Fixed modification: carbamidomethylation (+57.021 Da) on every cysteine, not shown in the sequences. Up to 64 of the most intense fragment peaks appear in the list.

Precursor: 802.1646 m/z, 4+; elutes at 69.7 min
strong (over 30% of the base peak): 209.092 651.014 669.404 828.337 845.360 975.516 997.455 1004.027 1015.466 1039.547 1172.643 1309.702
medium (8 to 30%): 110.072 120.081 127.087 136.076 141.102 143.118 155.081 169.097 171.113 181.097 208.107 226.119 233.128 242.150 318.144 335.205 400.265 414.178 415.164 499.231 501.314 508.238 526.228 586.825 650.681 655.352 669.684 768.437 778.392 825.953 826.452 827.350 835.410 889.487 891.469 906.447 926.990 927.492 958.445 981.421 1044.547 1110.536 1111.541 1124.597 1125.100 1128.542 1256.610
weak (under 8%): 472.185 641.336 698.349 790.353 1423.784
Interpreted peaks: 400.27 (y3), 501.31 (y4), 669.40 (y6), 335.21 (y6 2+), 889.49 (y8), 1172.64 (y11), 586.83 (y11 2+), 1309.70 (y12), 655.35 (y12 2+), 768.44 (y14 2+), 825.95 (y15 2+), 891.47 (y16 2+), 926.99 (y17 2+), 975.52 (y18 2+), 650.68 (y18 3+), 1004.03 (y19 2+), 669.68 (y19 3+), 1039.55 (y20 2+), 1124.60 (y22 2+), 226.12 (b2), 845.36 (b8), 958.45 (b9), 1015.47 (b10), 1128.54 (b11), 1256.61 (b13), 208.11 (b2-H2O), 209.09 (b2-NH3), 526.23 (b5-NH3), 827.35 (b8-H2O), 828.34 (b8-NH3), 997.46 (b10-H2O), 1110.54 (b11-H2O), 127.09 (internal GP-CO), 141.10 (internal PA-CO), 143.12 (internal GL-CO), 155.08 (internal GP), 169.10 (internal PA), 171.11 (internal GL), 242.15 (internal GLA), 318.14 (internal PYG), 415.16 (internal PAMD), 641.34 (internal PAMDLL), 110.07 (immonium H), 136.08 (immonium Y), 651.01 (y18 3+ iso1), 826.45 (y15 2+ iso1), 927.49 (y17 2+ iso1), 1111.54 (b11-H2O iso1), 1125.10 (y22 2+ iso1)
Candidate: QPPYGMNGLGLAGPAMDLLHPSVGYPATPRK
Posterior probability: 98%
Error: +2.5 ppm | Matched intensity: 86% | Species: Homo sapiens | Neutral mass: 3204.629 Da | Residues the ladder does not order: Q1-P2, P3-G8, P21-V23, G24-Y25, P26-A27, P29-K31

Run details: The sample is from Homo sapiens. Ni-NTA purification of 6His-SUMO2(T90K) conjugates from HEK293 cell lysates, Lys-C (optionally Glu-C) digestion, anti-diGly-lysine peptide immunoprecipitation, LC-MS/MS on Q Exactive. Experimental condition: material: cells; method: Q Exactive LC-MS/MS. Fragmentation method: HCD.